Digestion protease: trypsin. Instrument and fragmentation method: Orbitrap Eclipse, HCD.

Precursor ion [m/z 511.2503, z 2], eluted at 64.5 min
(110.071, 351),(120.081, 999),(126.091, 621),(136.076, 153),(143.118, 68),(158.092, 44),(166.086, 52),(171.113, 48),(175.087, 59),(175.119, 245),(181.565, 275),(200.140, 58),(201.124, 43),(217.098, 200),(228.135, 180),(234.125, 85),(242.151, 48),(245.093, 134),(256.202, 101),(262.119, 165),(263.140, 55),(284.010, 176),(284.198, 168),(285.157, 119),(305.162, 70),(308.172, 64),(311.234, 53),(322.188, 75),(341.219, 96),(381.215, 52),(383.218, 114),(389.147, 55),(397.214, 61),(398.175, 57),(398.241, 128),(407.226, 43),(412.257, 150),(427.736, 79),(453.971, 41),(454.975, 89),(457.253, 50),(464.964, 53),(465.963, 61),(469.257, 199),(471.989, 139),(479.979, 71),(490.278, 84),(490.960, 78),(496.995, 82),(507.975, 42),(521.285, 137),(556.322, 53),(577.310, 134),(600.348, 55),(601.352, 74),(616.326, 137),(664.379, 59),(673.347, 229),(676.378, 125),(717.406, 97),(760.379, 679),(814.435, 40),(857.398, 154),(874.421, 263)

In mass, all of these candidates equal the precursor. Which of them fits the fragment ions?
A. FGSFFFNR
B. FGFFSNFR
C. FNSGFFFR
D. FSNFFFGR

It is C, FNSGFFFR. Matches (b and y ions) = 2 for A, 3 for B, 8 for C and 3 for D.

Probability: 0.99
Fragment assignments:
imm. F: 120.081
y1-NH3+: 158.092
y1+: 175.119
a2+: 234.125
b2-NH3+: 245.093
b2+: 262.119
y2-NH3+: 305.162
y2+: 322.188
b4-NH3+: 389.147
y3+: 469.257
y4+: 616.326
y5+: 673.347
y6+: 760.379
y7-NH3+: 857.398
y7+: 874.421